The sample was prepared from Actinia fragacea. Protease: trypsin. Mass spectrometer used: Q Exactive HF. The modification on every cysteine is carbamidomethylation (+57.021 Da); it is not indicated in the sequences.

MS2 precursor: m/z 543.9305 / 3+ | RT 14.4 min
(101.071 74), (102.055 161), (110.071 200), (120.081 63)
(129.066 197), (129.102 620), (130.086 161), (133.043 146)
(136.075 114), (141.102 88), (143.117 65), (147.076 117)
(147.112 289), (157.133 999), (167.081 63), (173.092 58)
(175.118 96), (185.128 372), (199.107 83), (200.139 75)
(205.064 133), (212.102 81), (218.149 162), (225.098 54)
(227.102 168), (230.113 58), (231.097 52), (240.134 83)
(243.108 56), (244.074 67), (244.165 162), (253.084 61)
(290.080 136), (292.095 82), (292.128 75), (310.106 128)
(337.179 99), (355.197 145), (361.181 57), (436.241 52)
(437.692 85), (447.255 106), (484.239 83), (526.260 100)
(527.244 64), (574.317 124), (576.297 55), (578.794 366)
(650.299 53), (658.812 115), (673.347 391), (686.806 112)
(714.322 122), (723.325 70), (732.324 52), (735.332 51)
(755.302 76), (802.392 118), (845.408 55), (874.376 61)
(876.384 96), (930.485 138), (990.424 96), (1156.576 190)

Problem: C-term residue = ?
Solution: K, lysine.

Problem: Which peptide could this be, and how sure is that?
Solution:
* AIECPEKEPETQAK [very strong]

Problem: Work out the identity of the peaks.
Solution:
* 147.112 = y1
* 218.149 = y2
* 447.255 = y4
* 576.297 = y5
* 673.347 = y6
* 337.179 = y6(2+)
* 802.392 = y7
* 930.485 = y8
* 1156.576 = y10
* 578.794 = y10(2+)
* 658.812 = y11(2+)
* 723.325 = y12(2+)
* 185.128 = b2
* 129.102 = y1-H2O
* 130.086 = y1-NH3
* 200.139 = y2-H2O
* 650.299 = y11-NH3(2+)
* 714.322 = y12-H2O(2+)
* 157.133 = a2
* 199.107 = int. PE-CO
* 212.102 = int. TQ-H2O
* 227.102 = int. PE
* 230.113 = int. TQ
* 231.097 = int. ET
* 290.080 = int. EC
* 355.197 = int. PEK
* 484.239 = int. PEKE
* 527.244 = int. PETQA
* 101.071 = imm Q
* 102.055 = imm E
* 133.043 = imm C(cam)

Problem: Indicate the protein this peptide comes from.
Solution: Switch-associated protein 70-like (LOC116303334, A0A6P8IQN5, Actinia tenebrosa), residues 745 to 758.

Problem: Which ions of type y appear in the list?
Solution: y1, y2, y4, y5, y6, y7, y8, y10, y11 and y12.

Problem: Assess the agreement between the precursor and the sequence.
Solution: By calculation the m/z is 543.9311, which means an error of -1.2 ppm.

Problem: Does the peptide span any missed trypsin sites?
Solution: 1 missed: after K7.